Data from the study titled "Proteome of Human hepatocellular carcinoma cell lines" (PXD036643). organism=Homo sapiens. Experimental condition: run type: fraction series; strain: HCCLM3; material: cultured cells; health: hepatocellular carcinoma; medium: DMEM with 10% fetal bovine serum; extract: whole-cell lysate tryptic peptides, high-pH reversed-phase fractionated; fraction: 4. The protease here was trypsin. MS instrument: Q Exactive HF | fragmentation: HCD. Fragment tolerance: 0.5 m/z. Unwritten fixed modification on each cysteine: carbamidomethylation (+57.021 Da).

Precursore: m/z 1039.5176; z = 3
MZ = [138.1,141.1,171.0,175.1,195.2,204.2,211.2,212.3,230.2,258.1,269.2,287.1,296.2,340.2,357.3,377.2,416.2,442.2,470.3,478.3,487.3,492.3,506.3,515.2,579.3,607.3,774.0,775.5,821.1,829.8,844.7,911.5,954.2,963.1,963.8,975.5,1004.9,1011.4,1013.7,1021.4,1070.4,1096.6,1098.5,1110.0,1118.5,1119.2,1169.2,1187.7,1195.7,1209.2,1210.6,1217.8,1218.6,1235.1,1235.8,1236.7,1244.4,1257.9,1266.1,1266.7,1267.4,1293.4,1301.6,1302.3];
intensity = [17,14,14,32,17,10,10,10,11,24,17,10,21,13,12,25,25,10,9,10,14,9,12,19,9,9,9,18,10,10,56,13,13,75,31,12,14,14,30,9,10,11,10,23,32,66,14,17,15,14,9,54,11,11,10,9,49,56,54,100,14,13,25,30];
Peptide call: GTQEVAPPTPLTPTSHTANTSPRPVSGMER
Assignment confidence: strong, 90%
Modifications: none
Formula: C131H214N40O46S
Calculated monoisotopic mass: 3115.5357 Da
Matched intensity: 39%
Bonds covered: 14 of 29
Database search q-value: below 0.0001
From protein: Casein kinase I isoform delta (CSNK1D, P48730)
Location: 336-365
Organism: Homo sapiens
Measured neutral mass: 3115.531 Da
Order not fixed by the main ion series: G1-Q3, P13-R23, P24-V25, G27-E29
Marked peaks:
y18++ 963.1
y24+++ 844.7
y23++ 1217.8
y24++ 1266.1
y1 175.1
y21++ 1118.5
y19++ 1013.7
y25++ 1301.6
b4 416.2
b5 515.2
y7 775.5
b3-H2O 269.2
y22++ 1169.2
b2-H2O 141.1
y9-NH3 1011.4
y10-NH3 1098.5
y20++ 1070.4
b3 287.1
y4 492.3
y5 579.3